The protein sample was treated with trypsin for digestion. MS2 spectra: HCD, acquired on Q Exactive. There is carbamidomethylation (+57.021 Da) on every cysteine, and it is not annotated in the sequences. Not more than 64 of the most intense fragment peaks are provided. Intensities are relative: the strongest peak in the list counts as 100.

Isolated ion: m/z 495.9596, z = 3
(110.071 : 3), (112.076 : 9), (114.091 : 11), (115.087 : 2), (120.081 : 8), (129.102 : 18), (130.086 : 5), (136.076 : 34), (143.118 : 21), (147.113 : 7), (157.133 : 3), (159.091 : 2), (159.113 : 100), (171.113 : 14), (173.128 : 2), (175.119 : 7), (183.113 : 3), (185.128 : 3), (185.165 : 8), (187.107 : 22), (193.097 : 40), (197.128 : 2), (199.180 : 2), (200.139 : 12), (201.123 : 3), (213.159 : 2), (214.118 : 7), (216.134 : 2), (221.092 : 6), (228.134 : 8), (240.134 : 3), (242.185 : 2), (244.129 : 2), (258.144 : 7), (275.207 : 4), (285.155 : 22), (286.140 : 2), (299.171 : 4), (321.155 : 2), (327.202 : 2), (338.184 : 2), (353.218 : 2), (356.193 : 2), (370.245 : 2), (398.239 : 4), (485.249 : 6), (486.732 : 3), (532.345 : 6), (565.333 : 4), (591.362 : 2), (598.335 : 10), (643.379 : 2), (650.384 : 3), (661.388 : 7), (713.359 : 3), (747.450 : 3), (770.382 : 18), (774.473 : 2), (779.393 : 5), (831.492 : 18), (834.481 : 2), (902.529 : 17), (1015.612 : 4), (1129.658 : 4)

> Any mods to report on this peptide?
No, none.

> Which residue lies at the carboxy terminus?
K, lysine.

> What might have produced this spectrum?
SVAVNLAGIEGSLKK
Reliability: 99%
Other possibilities: none

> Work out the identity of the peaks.
- y1, 147.113
- y2, 275.207
- y5, 532.345
- y6, 661.388
- y7, 774.473
- y8, 831.492
- y9, 902.529
- y10, 1015.612
- y11, 1129.658
- y11(2+), 565.333
- y13(2+), 650.384
- b2, 187.107
- b3, 258.144
- y1-H2O, 129.102
- y1-NH3, 130.086
- y6-H2O, 643.379
- b3-H2O, 240.134
- a2, 159.113
- int AVN, 285.155
- int NLA, 299.171
- int VNL, 327.202
- int NLAG, 356.193
- int AVNL, 398.239

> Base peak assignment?
The peak at m/z 159.113 is the ion a2, which here means the first 2 residues (SV), charge 1+, minus CO.

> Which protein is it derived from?
Methyl-coenzyme M reductase II subunit beta (mrtB, P21111, Methanothermobacter thermautotrophicus), residues 45 to 59.

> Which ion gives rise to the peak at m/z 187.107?
It is b2 at m/z 187.107: the first 2 residues (SV), charge 1+.

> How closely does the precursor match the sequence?
From the calculated m/z, 495.9594, an error of +0.5 ppm follows.